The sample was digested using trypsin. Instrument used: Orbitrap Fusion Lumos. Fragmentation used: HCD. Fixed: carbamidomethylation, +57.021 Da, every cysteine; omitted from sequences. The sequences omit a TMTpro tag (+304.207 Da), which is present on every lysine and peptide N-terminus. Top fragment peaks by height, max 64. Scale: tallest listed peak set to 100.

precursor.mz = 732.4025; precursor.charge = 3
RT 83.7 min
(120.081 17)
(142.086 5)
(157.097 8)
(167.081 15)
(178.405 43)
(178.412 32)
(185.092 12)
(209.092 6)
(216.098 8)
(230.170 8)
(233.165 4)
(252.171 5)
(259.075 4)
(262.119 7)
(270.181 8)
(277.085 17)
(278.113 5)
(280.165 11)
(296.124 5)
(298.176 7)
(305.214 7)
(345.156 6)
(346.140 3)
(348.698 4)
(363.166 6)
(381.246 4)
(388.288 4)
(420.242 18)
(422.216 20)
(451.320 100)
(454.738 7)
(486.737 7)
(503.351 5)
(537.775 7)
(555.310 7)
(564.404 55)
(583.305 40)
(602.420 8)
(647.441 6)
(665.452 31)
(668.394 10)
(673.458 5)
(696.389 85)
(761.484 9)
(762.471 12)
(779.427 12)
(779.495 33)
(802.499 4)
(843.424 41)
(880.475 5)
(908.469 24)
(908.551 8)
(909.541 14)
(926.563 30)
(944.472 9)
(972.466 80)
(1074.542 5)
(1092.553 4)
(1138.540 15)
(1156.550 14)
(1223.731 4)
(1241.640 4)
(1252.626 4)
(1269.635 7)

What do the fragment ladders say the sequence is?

The precursor has m/z 732.4025 and charge 3+, which gives a neutral mass of 2194.186 Da.

In the y series, reading runs from the C-terminus and begins at water plus a proton (19.018):
y1 451.320: +432.302 = K(+304.21)
y2 564.404: +113.084 = L/I
y3 665.452: +101.048 = T
y4 779.495: +114.043 = N
y5 926.563: +147.068 = F
y(n) 1223.731: +297.168 = an unresolved gap
Whole peptide (MH+) minus the last y ion: 971.46 = an unresolved gap

Starting from a proton (1.007), the b series reads from the N-terminus:
b1 420.242: +419.235 = D with the terminal +304.21
b2 583.305: +163.063 = Y
b3 696.389: +113.084 = L/I
b4 843.424: +147.035 = M(+15.99)
b5 972.466: +129.042 = E
b7 1156.550: +184.084 = a gap that may be P + S (this step gives no order)
b8 1269.635: +113.085 = L/I

So far the sequence reads DYLM(ox)E<gap 184.084>LFNTLK, with masses in place of the unread parts. Any L could be I.

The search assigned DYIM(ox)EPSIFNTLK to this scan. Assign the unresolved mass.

- PS: calculated 184.085, observed 184.084
Whole peptide: calculated 2194.184 Da, measured 2194.186.

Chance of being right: 99%
What each peak is: y1 (451.320), y2 (564.404), y3 (665.452), y4 (779.495), y5 (926.563), y8 (1223.731), b1 (420.242), b2 (583.305), b3 (696.389), b4 (843.424), b5 (972.466), b7 (1156.550), b8 (1269.635), y3-H2O (647.441), y4-H2O (761.484), y4-NH3 (762.471), y4-H2O++ (381.246), y5-H2O (908.551), y5-NH3 (909.541), b4-CH4SO (779.427), b5-CH4SO (908.469), b7-CH4SO (1092.553), b7-H2O (1138.540), a2 (555.310), a3 (668.394), a5 (944.472), a8 (1241.640), internal PS-CO (157.097), internal PS-H2O (167.081), internal PS (185.092), internal NT (216.098), internal M(ox)E-H2O (259.075), internal FN (262.119), internal M(ox)E (277.085), internal PSI-H2O (280.165), internal PSI (298.176), internal FNT-H2O (345.156), internal FNT (363.166), F immonium (120.081), whole tag (305.214)